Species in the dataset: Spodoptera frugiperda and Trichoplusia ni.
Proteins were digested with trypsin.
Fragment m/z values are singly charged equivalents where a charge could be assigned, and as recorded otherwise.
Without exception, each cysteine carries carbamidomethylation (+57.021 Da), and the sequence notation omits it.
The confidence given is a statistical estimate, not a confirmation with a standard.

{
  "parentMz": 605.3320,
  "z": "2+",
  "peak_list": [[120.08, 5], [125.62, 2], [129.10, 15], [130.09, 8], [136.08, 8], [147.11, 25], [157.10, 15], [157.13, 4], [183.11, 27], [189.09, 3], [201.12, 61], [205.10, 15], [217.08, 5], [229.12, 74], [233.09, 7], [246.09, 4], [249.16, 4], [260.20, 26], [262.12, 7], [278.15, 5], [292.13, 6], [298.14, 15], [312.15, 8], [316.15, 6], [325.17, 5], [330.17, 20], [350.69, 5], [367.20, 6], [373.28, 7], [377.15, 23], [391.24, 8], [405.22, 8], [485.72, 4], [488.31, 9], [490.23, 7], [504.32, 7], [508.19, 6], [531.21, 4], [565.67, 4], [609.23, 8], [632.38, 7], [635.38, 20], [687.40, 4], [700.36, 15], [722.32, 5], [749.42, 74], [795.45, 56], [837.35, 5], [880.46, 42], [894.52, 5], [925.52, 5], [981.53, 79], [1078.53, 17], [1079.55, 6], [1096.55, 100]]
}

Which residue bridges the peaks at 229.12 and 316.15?
They sit 87.03 apart, and that matches serine (S) (residue mass 87.03).

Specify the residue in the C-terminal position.
Lysine [K].

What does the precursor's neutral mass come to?
Evaluating 2 × (m/z − 1.00728) gives 1208.649 Da.

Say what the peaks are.
mz,ion
147.11,y1
278.15,y2
391.24,y3
504.32,y4
632.38,y5
795.45,y6
894.52,y7
981.53,y8
229.12,b2
316.15,b3
129.10,y1-H2O
130.09,y1-NH3
1079.55,y9-NH3
298.14,b3-H2O
201.12,a2
292.13,YQ internal
405.22,YQL internal
136.08,immonium Y

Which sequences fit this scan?
IDSVYQLLMK
Chance of being right: 0.99